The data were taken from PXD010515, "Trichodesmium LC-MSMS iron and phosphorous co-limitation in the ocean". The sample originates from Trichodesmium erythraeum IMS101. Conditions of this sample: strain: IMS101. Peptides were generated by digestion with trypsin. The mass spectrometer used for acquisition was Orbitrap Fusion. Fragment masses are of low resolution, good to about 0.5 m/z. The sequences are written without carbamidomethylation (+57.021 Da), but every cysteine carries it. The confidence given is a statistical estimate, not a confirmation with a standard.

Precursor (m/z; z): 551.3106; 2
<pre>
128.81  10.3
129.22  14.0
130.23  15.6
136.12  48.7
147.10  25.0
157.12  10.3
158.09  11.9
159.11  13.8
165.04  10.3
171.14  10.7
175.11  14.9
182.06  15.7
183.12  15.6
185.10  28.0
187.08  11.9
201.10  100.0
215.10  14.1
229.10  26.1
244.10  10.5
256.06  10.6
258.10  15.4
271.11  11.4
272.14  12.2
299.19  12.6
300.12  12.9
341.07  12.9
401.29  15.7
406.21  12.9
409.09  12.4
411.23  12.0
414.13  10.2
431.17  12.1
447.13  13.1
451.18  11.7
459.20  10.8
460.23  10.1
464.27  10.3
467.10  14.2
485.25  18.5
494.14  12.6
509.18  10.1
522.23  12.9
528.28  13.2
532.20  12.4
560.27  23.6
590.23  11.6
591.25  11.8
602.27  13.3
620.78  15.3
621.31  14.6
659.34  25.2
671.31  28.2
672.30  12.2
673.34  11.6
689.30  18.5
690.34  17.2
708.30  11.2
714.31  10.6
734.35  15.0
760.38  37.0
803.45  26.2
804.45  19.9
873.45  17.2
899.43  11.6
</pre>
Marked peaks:
147.10	y1
560.27	y5
659.34	y6
760.38	y7
873.45	y8
229.10	b2
258.10	y2-18
201.10	a2
Best candidate: DILTVGNIEK
Estimated confidence: very high, 99%
Other possibilities: none
Theoretical neutral mass: 1100.6077 Da | Explained intensity: 25% | Bonds covered: 5 of 9 | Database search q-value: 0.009 | From protein: LOG family protein (Tery_0447, Q119B8) | Neutral mass: 1100.607 Da